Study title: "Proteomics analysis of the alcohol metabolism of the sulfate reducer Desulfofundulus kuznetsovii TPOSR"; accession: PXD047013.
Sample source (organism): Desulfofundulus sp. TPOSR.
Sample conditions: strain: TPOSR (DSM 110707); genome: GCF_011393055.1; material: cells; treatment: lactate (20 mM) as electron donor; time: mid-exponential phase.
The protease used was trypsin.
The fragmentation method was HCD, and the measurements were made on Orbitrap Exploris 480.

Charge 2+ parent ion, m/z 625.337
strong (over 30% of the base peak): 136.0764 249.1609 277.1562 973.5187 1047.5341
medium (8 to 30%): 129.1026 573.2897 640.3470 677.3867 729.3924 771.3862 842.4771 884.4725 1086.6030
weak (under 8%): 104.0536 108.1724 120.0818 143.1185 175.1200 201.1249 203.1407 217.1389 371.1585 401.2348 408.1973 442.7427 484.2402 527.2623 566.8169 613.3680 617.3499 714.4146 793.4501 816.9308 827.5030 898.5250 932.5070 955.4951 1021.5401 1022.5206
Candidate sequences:
1) YLMIRPGTDLA [0.99]
Elemental formula: C56H92N14O16S
Calculated mass: 1248.6536 Da
Matched intensity: 78%
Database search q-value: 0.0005
Residues the ladder does not order: P6-T8, L10-A11
Peak identities:
y2: 203.1407
y6: 573.2897
y7: 729.3924
y8: 842.4771
y9: 973.5187
y10: 1086.6030
b2: 277.1562
b3: 408.1973
b5: 677.3867
b8: 932.5070
b9: 1047.5341
a2: 249.1609
int(PGTD): 371.1585
int(MIR): 401.2348
int(PGTDL): 484.2402
imm(M): 104.0536
imm(Y): 136.0764